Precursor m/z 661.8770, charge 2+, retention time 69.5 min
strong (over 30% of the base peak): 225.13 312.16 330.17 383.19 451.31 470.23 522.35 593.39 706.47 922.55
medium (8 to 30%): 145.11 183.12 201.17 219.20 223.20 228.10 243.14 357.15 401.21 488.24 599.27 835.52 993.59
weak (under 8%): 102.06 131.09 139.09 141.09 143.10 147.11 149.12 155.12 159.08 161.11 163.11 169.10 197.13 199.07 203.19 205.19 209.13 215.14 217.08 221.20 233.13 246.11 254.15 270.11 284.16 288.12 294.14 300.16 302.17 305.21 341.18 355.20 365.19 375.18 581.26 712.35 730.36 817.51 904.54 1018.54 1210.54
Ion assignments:
mz,ion
312.16,b3-H2O+
593.39,y3+
383.19,b4-H2O+
522.35,y2+
451.31,y1+
706.47,y4+
470.23,b5-H2O+
225.13,b2-H2O+
922.55,y6+
330.17,b3+
401.21,b4+
599.27,b6-H2O+
243.14,b2+
835.52,y5+
488.24,b5+
993.59,y7+
305.21,intact tag
302.17,a3+
730.36,b7+
817.51,y5-H2O+
904.54,y6-H2O+
102.06,a1+
246.11,internal-SAS
215.14,a2+
712.35,b7-H2O+
Match: (ac)-SLSASEIAAK(itraq8) (99%)
Precursor error: -0.1 ppm
Matched intensity: 77%

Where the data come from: The study covers Lupinus albus and Lupinus mutabilis. The study asks how sugar starvation and asparagine feeding change the proteome of lupin embryonic axes, with a focus on lipid breakdown, peroxisomes and autophagy. Embryonic axes of white lupin and Andean lupin were isolated from imbibed seeds and cultured for 96 h in the dark on Heller medium with or without 60 mM sucrose, each with or without 35 mM asparagine. Proteins were compared by multiplexed iTRAQ labelling in three independent experiments. Experimental condition: material: embryonic axes; time: 96 h in vitro culture; medium: Heller medium. Protein digestion was performed with trypsin. Instrument: Q Exactive.